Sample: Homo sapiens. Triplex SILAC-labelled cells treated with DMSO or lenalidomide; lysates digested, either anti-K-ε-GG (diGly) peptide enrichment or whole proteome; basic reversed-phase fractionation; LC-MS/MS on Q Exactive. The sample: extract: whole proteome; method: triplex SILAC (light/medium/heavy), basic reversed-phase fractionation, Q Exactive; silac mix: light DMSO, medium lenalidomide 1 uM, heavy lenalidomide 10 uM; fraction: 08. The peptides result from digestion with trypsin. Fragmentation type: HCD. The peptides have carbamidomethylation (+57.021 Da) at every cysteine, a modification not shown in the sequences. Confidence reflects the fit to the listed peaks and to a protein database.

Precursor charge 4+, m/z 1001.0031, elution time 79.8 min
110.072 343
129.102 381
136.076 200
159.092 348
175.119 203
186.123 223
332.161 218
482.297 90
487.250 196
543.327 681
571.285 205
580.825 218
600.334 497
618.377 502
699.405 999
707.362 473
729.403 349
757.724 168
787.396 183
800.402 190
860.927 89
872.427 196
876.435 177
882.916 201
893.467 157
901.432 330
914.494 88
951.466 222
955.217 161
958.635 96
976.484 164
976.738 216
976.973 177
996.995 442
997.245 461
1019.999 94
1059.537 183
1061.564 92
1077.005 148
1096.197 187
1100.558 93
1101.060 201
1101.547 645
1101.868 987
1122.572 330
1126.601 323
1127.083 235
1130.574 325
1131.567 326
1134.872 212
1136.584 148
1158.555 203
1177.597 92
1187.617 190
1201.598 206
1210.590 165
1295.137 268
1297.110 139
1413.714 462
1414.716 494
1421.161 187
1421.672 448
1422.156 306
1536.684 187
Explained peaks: 110.072: H immonium | 136.076: Y immonium | 159.092: W immonium | 175.119: y1 | 186.123: int GK | 487.250: b5 | 543.327: y5 | 580.825: b11(2+) | 600.334: b6 | 699.405: b7 | 707.362: y12(2+) | 729.403: y6 | 757.724: b20(3+) | 787.396: b14(2+) | 800.402: y13(2+) | 893.467: b9-17 | 901.432: y15(2+) | 1059.537: y9 | 1100.558: b19(2+) | 1101.060: b19(2+)+i | 1101.547: y27(3+) | 1127.083: b20-18(2+) | 1187.617: y10 | 1201.598: b21(2+) | 1210.590: y30(3+) | 1413.714: y12 | 1414.716: y12+i | 1421.161: y23(2+) | 1421.672: y23(2+)+i
Candidate: VSGKDLVPNHLSYYLYNHVAMWPEQSDKWPTAVR
Reliability: 90%
Modifications: none
Theoretical neutral mass: 3999.9730 Da
Explained intensity: 52%
From protein: Leucine--tRNA ligase, cytoplasmic (LARS1, Q9P2J5)
Location: 672-705
Species: Homo sapiens
Residues the ladder does not order: V1-K4, P8-L11, S12-Y14, L15-V19, P23-E24, S26-K28, P30-V33